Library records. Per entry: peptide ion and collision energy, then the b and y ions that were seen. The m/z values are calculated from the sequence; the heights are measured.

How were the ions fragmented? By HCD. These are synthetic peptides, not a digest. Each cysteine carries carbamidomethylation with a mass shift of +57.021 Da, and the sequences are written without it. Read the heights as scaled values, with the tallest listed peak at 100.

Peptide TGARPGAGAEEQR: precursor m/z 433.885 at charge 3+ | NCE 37
159.076	92	b2
175.119	28	y1
230.114	9	b3
303.178	3	y2
432.220	1	y3
457.720	2	y9++
535.771	100	y10++
571.289	15	y11++
599.800	12	y12++
689.321	1	y6
760.358	2	y7
817.380	8	y8
868.427	1	b10
914.433	9	y9

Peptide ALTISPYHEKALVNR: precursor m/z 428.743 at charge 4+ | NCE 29
175.119	12	y1
185.128	17	b2
286.176	2	b3
289.162	4	y2
388.230	7	y3
409.560	7	y10+++
438.570	11	y11+++
483.778	18	y8++
501.314	5	y4
513.284	5	b14+++
565.309	14	y9++
572.352	9	y5
613.836	37	y10++
657.352	100	y11++
700.446	8	y6
713.894	7	y12++
829.489	7	y7
966.548	5	y8

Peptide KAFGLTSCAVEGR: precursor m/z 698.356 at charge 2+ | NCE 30
175.119	26	y1
200.139	19	b2
232.140	38	y2
347.208	17	b3
517.313	29	b5
691.319	16	y6
778.351	44	y7
879.399	88	y8
992.483	25	y9
1049.504	81	y10
1164.572	22	b11
1196.573	100	y11
1267.610	64	y12

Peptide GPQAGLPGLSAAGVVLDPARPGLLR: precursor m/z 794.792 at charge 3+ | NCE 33
155.081	6	b2
175.119	5	y1
283.140	13	b3
288.203	1	y2
354.177	9	b4
411.199	9	b5
440.280	19	y8++
497.793	1	y9++
524.283	16	b6
555.361	4	y5
603.870	1	y11++
621.336	1	b7
678.357	1	b8
681.914	2	y13++
711.462	1	y6
717.433	2	y14++
752.952	2	y15++
791.441	1	b9
796.468	5	y16++
853.010	2	y17++
879.552	29	y8
881.520	6	y18++
930.047	100	y19++
986.589	4	y20++
994.579	1	y9
1015.099	15	y21++
1050.618	11	y22++
1107.663	1	y10
1114.647	2	y23++
1206.732	1	y11
1362.822	1	y13
1433.859	1	y14

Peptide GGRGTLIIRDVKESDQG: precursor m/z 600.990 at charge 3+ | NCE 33
115.050	4	b2
204.098	21	y2
271.151	6	b3
271.656	4	b6++
319.125	6	y3
429.220	4	b5
462.791	16	b9++
520.304	96	b10++
542.305	24	b6
569.838	82	b11++
633.886	56	b12++
655.389	17	b7
698.407	37	b13++
741.923	23	b14++
768.473	5	b8
799.436	100	b15++

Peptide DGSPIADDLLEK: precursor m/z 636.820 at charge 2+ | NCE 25
147.113	2	y1
173.056	5	b2
260.088	9	b3
276.155	2	y2
357.140	1	b4
389.239	1	y3
458.753	1	y8++
470.225	2	b5
502.324	1	y4
507.279	100	y9++
541.262	1	b6
550.795	7	y10++
579.306	1	y11++
617.350	2	y5
656.289	1	b7
732.377	5	y6
771.316	1	b8
803.415	17	y7
884.400	1	b9
916.499	5	y8
997.484	1	b10
1013.551	16	y9
1100.583	1	y10
1126.526	1	b11

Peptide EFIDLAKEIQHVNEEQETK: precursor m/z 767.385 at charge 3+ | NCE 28
147.113	22	y1
248.160	36	y2
277.118	61	b2
377.203	7	y3
390.202	5	b3
505.229	17	b4
557.262	30	y9++
634.304	12	y5
662.848	26	b11++
677.833	14	y11++
689.350	15	b6
712.383	17	b12++
742.355	15	y12++
763.347	15	y6
806.402	48	y13++
841.921	70	y14++
877.390	68	y7
898.447	51	b15++
898.463	51	y15++
955.976	100	y16++
962.476	5	b16++
976.458	35	y8
1012.518	71	y17++
1026.997	25	b17++
1113.517	24	y9
1187.631	15	b10

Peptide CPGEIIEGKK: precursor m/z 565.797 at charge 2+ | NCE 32
147.113	93	y1
258.091	17	b2
275.208	11	y2
315.112	23	b3
332.229	34	y3
344.224	5	y6++
437.256	14	y8++
444.155	24	b4
461.272	25	y4
485.782	100	y9++
492.745	10	b9++
574.356	41	y5
670.323	7	b6
687.440	44	y6
799.365	10	b7
816.483	15	y7
873.504	86	y8
970.557	34	y9

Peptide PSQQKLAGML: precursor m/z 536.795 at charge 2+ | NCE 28
132.102	93	y1
185.092	45	b2
263.142	27	y2
313.151	20	b3
320.164	11	y3
391.201	16	y4
441.209	39	b4
444.752	9	y8++
471.247	55	b9++
569.304	22	b5
632.380	31	y6
682.388	25	b6
753.425	40	b7
760.439	38	y7
888.497	47	y8
941.487	63	b9
975.529	100	y9

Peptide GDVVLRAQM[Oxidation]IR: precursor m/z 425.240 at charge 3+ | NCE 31
173.056	8	b2
175.119	7	y1
272.124	10	b3
288.203	1	y2
371.193	1	b4
395.721	5	y6++
435.238	1	y3
452.263	73	y7++
501.797	100	y8++
551.332	30	y9++
608.845	1	y10++
634.334	3	y5

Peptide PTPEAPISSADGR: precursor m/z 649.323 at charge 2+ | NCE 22
199.108	9	b2
232.140	3	y2
296.160	1	b3
347.167	1	y3
401.706	1	y8++
418.204	1	y4
425.203	1	b4
437.225	1	y9++
496.240	7	b5
505.237	1	y5
550.273	100	y11++
592.269	1	y6
593.293	1	b6
600.796	5	y12++
705.353	1	y7
706.377	1	b7
793.409	1	b8
802.405	13	y8
873.442	4	y9
1002.485	1	y10
1066.505	2	b11
1099.538	16	y11
1200.585	1	y12

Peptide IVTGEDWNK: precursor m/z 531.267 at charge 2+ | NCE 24
147.113	1	y1
213.160	32	b2
261.156	2	y2
314.207	3	b3
371.229	1	b4
425.190	6	y7++
447.235	2	y3
474.725	2	y8++
500.271	1	b5
562.262	3	y4
615.298	1	b6
691.305	2	y5
748.326	12	y6
801.378	1	b7
849.374	100	y7
915.421	1	b8
948.442	9	y8

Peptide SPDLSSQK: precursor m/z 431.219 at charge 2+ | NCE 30
147.113	27	y1
185.092	26	b2
275.171	8	y2
300.119	26	b3
362.203	14	y3
387.703	100	y7++
413.203	8	b4
449.235	38	y4
500.235	2	b5
562.320	35	y5
677.346	72	y6
774.399	10	y7